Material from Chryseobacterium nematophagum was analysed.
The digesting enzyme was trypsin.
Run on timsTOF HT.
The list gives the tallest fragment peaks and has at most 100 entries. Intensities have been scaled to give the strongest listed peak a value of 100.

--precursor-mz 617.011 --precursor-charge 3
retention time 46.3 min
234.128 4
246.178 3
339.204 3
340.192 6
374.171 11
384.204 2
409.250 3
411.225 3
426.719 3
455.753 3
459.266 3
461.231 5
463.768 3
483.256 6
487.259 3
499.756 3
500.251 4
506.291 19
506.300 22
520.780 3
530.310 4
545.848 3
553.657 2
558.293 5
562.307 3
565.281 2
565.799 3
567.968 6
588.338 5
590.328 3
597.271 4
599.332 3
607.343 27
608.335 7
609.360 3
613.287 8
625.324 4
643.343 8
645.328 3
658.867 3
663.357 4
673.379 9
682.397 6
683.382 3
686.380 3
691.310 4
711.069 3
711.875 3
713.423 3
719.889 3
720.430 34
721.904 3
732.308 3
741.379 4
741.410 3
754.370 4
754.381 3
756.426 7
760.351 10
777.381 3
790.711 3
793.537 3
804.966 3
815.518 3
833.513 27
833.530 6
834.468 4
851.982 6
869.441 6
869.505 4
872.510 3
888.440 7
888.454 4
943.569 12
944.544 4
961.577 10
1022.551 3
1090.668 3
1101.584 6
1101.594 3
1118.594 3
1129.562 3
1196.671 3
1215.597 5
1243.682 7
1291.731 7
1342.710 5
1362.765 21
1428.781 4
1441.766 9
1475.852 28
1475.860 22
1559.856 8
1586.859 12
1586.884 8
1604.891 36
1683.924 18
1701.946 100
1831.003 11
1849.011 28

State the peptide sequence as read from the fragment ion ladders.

Precursor record: m/z 617.011 | charge 3+ | neutral mass 1848.011 Da.

y series (read from the C-terminus; start 19.018, water plus a proton):
y2 246.178: +227.160 = possibly K + V (order not shown)
y3 409.250: +163.072 = Y
y4 506.300: +97.050 = P
y5 607.343: +101.043 = T
y6 720.430: +113.087 = L/I
y7 833.513: +113.083 = L/I
y8 961.577: +128.064 = Q
y? 1291.731: +330.154 = a gap (residues unknown)
y? 1362.765: +71.034 = A
y? 1475.852: +113.087 = L/I
y? 1604.891: +129.039 = E
y? 1701.946: +97.055 = P
Taking the last y ion from MH+ leaves 147.07 = F

Beginning at a proton (1.007), read the b ions from the N-terminus:
b? 374.171: +373.164 = a gap (residues unknown)
b? 487.259: +113.088 = L/I
b? 558.293: +71.034 = A
b? 645.328: +87.035 = S
b? 760.351: +115.023 = D
b? 888.440: +128.089 = K

These steps get as far as FPELASDKQLLTPY[227.160], leaving the gaps open. Read L as L or I.

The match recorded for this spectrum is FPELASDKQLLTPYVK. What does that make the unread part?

227.160: VK, 227.163 by calculation
The whole peptide comes to 1848.003 Da, against 1848.011 measured.

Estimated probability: 0.99
Ions assigned:
- 1701.946: y15+
- 1604.891: y14+
- 720.430: y6+
- 1849.011: precursor+
- 1475.852: y13+
- 607.343: y5+
- 833.513: y7+
- 506.300: y4+
- 1362.765: y12+
- 1683.924: y15-H2O+
- 943.569: y8-H2O+
- 374.171: b3+
- 961.577: y8+
- 760.351: b7+
- 673.379: y12-NH3++
- 613.287: internal PELASD
- 1586.884: y14-H2O+
- 888.440: b8+
- 1291.731: y11+
- 558.293: b5+
- 500.251: b9-NH3++
- 663.357: b12-H2O++
- 944.544: y8-NH3+
- 246.178: y2+
- 590.328: y5-NH3+
- 499.756: b9-H2O++
- 487.259: b4+
- 411.225: internal PELA
- 409.250: y3+
- 645.328: b6+